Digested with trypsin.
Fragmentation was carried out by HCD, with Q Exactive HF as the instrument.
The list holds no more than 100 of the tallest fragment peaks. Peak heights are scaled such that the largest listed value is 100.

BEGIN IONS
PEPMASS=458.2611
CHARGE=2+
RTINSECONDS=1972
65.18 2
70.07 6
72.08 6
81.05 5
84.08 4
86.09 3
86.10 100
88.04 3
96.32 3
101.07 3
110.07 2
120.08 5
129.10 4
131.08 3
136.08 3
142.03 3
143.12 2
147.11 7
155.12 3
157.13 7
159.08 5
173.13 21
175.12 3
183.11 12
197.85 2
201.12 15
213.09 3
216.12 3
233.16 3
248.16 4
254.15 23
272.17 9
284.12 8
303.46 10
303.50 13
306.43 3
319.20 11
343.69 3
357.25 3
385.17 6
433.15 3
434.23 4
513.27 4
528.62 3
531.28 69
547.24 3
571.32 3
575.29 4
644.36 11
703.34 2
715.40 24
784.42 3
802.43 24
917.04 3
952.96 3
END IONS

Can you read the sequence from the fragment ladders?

Precursor record: m/z 458.2611 | charge 2+ | neutral mass 914.508 Da.

y-ion ladder, read starting at the C-terminus, from H2O plus a proton (19.018):
y1 147.11: +128.09 = K
y2 248.16: +101.05 = T
y3 319.20: +71.04 = A
y4 434.23: +115.03 = D
y5 531.28: +97.05 = P
y6 644.36: +113.08 = L/I
y7 715.40: +71.04 = A
y8 802.43: +87.03 = S
Remaining mass between the last y ion and MH+: 113.08 = L/I

The spectrum is assigned to LSALPDATK, calculated mass 914.507 Da. The steps do not tell L from I, so the letters chosen there are not shown by the ladders.

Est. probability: 99%
Fragment assignments: {"147.11": "y1", "248.16": "y2", "319.20": "y3", "434.23": "y4", "531.28": "y5", "644.36": "y6", "715.40": "y7", "802.43": "y8", "201.12": "b2", "129.10": "y1-H2O", "513.27": "y5-H2O", "784.42": "y8-H2O", "183.11": "b2-H2O", "254.15": "b3-H2O", "173.13": "a2", "131.08": "int(SA-CO)", "159.08": "int(SA)", "213.09": "int(PD)", "284.12": "int(PDA)", "385.17": "int(PDAT)", "70.07": "imm P", "84.08": "imm K-NH3", "86.10": "imm L/I", "88.04": "imm D"}